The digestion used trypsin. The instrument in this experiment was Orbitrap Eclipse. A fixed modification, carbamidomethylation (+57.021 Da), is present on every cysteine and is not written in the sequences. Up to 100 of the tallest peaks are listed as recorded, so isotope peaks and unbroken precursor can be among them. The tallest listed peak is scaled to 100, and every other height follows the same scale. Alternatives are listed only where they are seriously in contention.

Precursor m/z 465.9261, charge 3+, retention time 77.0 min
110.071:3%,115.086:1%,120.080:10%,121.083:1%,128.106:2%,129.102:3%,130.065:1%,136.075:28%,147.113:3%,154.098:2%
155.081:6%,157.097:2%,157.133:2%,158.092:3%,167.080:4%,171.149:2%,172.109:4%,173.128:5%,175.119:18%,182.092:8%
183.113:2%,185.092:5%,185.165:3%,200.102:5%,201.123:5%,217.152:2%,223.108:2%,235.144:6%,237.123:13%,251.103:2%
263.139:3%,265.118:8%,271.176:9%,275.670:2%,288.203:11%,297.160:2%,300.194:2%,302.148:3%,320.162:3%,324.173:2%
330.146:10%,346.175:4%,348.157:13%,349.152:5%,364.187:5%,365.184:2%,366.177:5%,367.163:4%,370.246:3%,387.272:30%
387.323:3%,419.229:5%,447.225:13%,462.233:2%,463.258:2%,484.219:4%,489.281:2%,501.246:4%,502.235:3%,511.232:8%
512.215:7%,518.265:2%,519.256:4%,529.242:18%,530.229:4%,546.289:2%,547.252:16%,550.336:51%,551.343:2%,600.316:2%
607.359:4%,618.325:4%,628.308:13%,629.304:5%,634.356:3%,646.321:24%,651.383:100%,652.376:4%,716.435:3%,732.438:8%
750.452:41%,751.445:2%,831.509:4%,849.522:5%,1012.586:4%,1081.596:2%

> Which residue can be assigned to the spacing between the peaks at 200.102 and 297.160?
Between the peaks lies a gap of 97.058, matching proline (P), for which the residue mass is 97.053.

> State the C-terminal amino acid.
It is arginine (R).

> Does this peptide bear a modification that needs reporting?
No, none.

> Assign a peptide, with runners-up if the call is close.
{"QAPSYVVTYVLR": "very high"}

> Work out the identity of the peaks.
175.119 (y1), 288.203 (y2), 387.272 (y3), 550.336 (y4), 275.670 (y4²⁺), 651.383 (y5), 750.452 (y6), 849.522 (y7), 1012.586 (y8), 634.356 (y11²⁺), 200.102 (b2), 297.160 (b3), 547.252 (b5), 646.321 (b6), 158.092 (y1-NH3), 271.176 (y2-NH3), 370.246 (y3-NH3), 732.438 (y6-H2O), 831.509 (y7-H2O), 1081.596 (y9-H2O), 182.092 (b2-H2O), 366.177 (b4-H2O), 367.163 (b4-NH3), 529.242 (b5-H2O), 530.229 (b5-NH3), 628.308 (b6-H2O), 172.109 (a2), 519.256 (a5), 618.325 (a6), 157.097 (internal PS-CO), 167.080 (internal PS-H2O), 173.128 (internal VT-CO), 183.113 (internal VT-H2O), 185.092 (internal PS), 201.123 (internal VT), 223.108 (internal SY-CO), 235.144 (internal YV-CO), 237.123 (internal TY-CO), 251.103 (internal SY), 263.139 (internal YV), 265.118 (internal TY), 300.194 (internal VVT), 330.146 (internal PSY-H2O), 346.175 (internal VTY-H2O), 348.157 (internal PSY), 364.187 (internal VTY), 447.225 (internal PSYV), 463.258 (internal YVVT), 136.075 (immonium Y), 551.343 (y4 13C)